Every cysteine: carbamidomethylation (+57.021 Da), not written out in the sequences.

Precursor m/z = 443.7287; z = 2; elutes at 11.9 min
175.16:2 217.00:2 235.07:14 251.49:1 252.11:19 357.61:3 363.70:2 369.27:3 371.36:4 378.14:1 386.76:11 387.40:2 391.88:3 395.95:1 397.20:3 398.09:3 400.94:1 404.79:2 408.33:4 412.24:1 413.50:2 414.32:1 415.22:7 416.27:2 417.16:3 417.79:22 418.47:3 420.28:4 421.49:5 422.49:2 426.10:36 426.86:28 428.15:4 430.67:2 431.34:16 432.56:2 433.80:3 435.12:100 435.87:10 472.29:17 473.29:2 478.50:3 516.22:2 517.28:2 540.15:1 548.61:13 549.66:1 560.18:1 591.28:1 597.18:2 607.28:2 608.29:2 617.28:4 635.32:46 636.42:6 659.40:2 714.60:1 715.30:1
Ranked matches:
#1 NHYTPVR, firm
PTMs: none
Molecular formula: C39H59N13O11
Theoretical neutral mass: 885.4457 Da
Error: -3.2 ppm
Cleavages seen: 5 of 6
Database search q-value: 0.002
Protein: Protein shisa-6 (Shisa6, Q3UH99)
Taxon: Mus musculus
Marked peaks: 175.16 = y1; 235.07 = b2-17; 252.11 = b2; 371.36 = y3; 386.76 = y6^2; 397.20 = b3-18; 398.09 = b3-17; 415.22 = b3; 416.27 = b3 M+1; 435.12 = precursor-18^2; 472.29 = y4; 473.29 = y4 M+1; 617.28 = y5-18; 635.32 = y5; 636.42 = y5 M+1

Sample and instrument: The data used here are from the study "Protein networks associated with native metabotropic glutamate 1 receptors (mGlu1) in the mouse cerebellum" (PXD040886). Species of origin: Mus musculus. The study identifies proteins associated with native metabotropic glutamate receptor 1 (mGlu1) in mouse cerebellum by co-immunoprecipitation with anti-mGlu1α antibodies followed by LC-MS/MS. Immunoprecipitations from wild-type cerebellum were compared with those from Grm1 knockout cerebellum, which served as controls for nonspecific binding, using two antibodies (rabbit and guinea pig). Peptides were generated by digestion with trypsin. For these measurements the instrument was LTQ Orbitrap and fragmentation was done by CID. Fragment m/z values are accurate only to about 0.5.